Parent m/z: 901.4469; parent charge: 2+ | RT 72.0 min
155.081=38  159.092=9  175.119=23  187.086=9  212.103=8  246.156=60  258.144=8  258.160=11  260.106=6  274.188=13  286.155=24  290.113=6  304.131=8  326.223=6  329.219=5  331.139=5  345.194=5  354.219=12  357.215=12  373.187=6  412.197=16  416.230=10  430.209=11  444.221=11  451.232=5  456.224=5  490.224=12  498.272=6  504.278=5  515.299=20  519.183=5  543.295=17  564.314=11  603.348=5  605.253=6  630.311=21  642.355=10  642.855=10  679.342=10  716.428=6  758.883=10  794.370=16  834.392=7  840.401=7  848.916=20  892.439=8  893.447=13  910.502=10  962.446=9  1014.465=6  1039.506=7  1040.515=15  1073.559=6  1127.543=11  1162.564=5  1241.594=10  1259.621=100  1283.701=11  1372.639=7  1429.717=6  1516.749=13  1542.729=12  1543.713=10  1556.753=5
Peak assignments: 159.092 (imm W), 175.119 (y1), 246.156 (y2), 258.144 (internal SGL), 258.160 (a2), 286.155 (b2), 331.139 (internal WSG), 345.194 (a3), 373.187 (b3), 412.197 (b4-H2O), 430.209 (b4), 444.221 (internal WSGL), 490.224 (y4), 515.299 (a5), 543.295 (b5), 605.253 (y5), 630.311 (y11 2+), 758.883 (y14 2+), 834.392 (y7), 892.439 (precursor-H2O 2+), 962.446 (y8), 1162.564 (y10), 1241.594 (y11-H2O), 1259.621 (y11), 1429.717 (y13), 1516.749 (y14), 1556.753 (b14)
Top candidate: VWSGLPSLQTKDEDAR (good, 90%)
PTMs: none
Bond coverage: 11 of 15
Precursor neutral mass: 1800.879 Da

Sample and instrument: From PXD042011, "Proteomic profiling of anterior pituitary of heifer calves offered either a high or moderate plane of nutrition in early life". This sample is of Bos taurus origin. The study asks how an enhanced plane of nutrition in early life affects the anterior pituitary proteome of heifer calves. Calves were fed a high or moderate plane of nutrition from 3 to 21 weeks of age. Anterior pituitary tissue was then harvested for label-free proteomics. Sample conditions: material: anterior pituitary; time: 21 weeks of age. Enzymatic digestion was performed using trypsin. MS instrument: Q Exactive HF | fragmentation: HCD.